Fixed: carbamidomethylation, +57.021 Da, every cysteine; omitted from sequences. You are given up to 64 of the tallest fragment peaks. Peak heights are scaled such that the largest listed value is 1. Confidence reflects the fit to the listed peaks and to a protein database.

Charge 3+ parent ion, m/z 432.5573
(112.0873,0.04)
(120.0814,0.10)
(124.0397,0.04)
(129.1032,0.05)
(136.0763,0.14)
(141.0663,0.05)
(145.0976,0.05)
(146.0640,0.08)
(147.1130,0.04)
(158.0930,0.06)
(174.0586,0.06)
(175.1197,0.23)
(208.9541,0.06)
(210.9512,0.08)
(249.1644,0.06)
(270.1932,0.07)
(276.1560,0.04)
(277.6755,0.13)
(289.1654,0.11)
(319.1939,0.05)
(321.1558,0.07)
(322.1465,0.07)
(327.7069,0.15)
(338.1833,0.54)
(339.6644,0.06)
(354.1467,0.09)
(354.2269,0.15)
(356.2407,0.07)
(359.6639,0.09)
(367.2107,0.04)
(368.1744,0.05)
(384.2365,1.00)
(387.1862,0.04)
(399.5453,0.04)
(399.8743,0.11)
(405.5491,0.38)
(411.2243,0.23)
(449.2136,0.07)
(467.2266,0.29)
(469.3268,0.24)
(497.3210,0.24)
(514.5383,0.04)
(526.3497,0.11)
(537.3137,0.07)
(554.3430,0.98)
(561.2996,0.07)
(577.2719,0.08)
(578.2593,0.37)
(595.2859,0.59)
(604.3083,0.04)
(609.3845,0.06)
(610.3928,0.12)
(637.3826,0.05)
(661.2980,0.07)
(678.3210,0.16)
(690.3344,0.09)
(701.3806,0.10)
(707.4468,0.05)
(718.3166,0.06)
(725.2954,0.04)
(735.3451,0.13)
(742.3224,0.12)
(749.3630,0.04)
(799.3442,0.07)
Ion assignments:
mz,ion
175.1197,y1 +R
338.1833,y2 +Y
467.2266,y3 +E
595.2859,y4 +Q
742.3224,y5 +M[Oxidation]
799.3442,y6 +G
270.1932,b2 +RL
384.2365,b3 +N
497.3210,b4 +L
249.1644,b4^2
554.3430,b5 +G
277.6755,b5^2
701.3806,b6 +M[Oxidation]
158.0930,y1-NH3
321.1558,y2-NH3
449.2136,y3-H2O
577.2719,y4-H2O
578.2593,y4-NH3
678.3210,y5-CH4SO
725.2954,y5-NH3
735.3451,y6-CH4SO
367.2107,b3-NH3
537.3137,b5-NH3
637.3826,b6-CH4SO
356.2407,a3
469.3268,a4
526.3497,a5
411.2243,prec-CH4SO^3
112.0873,Imm-R-NH3
136.0763,Imm-Y
Rank 1: RLNLGM[Oxidation]QEYR
Confidence: 99%
Next best: none in contention
Modifications: oxidation on M6 | Chemical formula: C54H90N18O17S | Theoretical neutral mass: 1294.6452 Da | Precursor mass error: +3.7 ppm | Bonds covered: 8 of 9 | Source protein: Lysine-specific demethylase 9 (RSBN1, Q5VWQ0) | Residues: 319-328

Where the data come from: The sample analysed here came from Homo sapiens. Fragmentation mode: HCD.